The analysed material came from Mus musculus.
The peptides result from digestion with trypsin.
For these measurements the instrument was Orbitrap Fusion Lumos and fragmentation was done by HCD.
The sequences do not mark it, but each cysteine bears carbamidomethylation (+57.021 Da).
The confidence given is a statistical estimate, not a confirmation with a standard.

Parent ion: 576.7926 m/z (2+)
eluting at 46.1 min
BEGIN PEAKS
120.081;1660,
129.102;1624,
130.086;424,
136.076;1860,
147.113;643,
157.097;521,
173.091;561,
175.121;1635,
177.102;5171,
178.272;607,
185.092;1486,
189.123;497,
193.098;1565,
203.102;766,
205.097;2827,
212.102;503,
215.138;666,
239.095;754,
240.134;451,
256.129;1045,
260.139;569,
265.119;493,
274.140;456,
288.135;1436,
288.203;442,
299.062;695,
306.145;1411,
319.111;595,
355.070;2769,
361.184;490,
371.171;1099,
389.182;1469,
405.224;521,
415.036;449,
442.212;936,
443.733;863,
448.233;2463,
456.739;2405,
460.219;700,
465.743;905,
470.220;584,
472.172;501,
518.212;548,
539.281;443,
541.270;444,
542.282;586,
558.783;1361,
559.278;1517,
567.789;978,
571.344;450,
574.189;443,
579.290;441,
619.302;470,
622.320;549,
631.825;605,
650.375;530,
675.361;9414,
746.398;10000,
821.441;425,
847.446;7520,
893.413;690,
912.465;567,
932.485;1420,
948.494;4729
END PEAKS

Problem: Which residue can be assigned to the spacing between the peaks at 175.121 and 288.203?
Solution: The residue mass of leucine or isoleucine (L/I) is 113.084, which matches the gap of 113.082.

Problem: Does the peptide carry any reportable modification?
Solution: No reportable modification.

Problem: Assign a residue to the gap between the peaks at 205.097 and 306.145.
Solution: The two peaks differ by 101.048; this matches threonine (T), residue mass 101.048.

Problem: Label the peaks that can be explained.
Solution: 175.121 = y1, 288.203 = y2, 448.233 = y3, 675.361 = y5, 746.398 = y6, 847.446 = y7, 948.494 = y8, 205.097 = b2, 306.145 = b3, 465.743 = y8-H2O++, 539.281 = y9-H2O++, 288.135 = b3-H2O, 389.182 = b4-H2O, 460.219 = b5-H2O, 177.102 = a2, 567.789 = precursor-H2O++, 173.091 = internal TA, 185.092 = internal TT-H2O, 203.102 = internal TT, 256.129 = internal TTA-H2O, 274.140 = internal TTA, 120.081 = Imm-F

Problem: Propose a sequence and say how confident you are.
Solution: GFTTAVQCLR
Match probability: 99%

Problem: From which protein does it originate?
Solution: 1-acyl-sn-glycerol-3-phosphate acyltransferase gamma (Agpat3, Q9D517), residues 210 to 219.

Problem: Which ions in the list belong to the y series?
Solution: y1, y2, y3, y5, y6, y7 and y8.

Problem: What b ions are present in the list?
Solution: b2 and b3.

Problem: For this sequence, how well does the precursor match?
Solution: By calculation the m/z is 576.7951, which means an error of -4.4 ppm.